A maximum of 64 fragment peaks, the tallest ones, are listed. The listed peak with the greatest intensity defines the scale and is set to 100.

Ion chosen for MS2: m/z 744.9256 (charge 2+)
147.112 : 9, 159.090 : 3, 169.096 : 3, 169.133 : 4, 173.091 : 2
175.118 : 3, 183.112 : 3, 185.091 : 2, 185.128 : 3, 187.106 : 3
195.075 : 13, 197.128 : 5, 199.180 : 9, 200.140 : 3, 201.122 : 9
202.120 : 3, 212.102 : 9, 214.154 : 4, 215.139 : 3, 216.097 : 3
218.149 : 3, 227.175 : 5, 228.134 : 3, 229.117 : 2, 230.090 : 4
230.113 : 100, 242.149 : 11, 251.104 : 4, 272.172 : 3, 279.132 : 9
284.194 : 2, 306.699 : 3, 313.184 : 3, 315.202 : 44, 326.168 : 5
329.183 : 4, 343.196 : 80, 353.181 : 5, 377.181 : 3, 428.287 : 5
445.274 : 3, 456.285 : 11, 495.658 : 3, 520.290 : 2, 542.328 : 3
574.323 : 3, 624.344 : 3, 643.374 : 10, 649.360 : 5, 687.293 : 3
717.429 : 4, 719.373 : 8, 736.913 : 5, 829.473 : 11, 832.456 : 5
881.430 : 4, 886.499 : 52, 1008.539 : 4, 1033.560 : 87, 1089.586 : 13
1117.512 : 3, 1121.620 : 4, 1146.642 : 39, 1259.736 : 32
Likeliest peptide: TQLIFGSVTNIPAK
P(correct): 99%
PTMs: none | Monoisotopic mass: 1487.8348 Da | Explained intensity: 79% | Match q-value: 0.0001 | Organism: Homo sapiens | Measured neutral mass: 1487.837 Da | Order not shown by the fragments: T1-Q2, S7-V8
Identified fragments:
147.112 y(1)
169.096 int(PA)
187.106 int(SV)
199.180 int(LI-CO)
200.140 y(2)-H2O
201.122 y(2)-NH3
202.120 a(2)
212.102 b(2)-H2O
214.154 int(QL-CO)
216.097 int(TN)
218.149 y(2)
227.175 int(LI)
228.134 int(NI)
230.113 b(2)
242.149 int(QL)
315.202 y(3)
326.168 b(3)-NH3
329.183 int(TNI)
343.196 b(3)
428.287 y(4)
456.285 b(4)
542.328 y(5)
643.374 y(6)
829.473 y(8)
886.499 y(9)
1033.560 y(10)
1146.642 y(11)
1259.736 y(12)

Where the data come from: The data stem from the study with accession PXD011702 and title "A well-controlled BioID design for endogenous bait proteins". The sample under study is from Homo sapiens. HCT116 cells, doxorubicin 1 µM and biotin 50 µM for 24 h, RIPA lysis, streptavidin bead enrichment of biotinylated proteins, on-bead trypsin digestion, label-free LC-MS/MS on Q Exactive (HCD). Proteins were proteolysed with trypsin. Which instrument? Q Exactive. These are deconvoluted peaks, so an ion of higher charge, the precursor included, can appear at its 1+ m/z.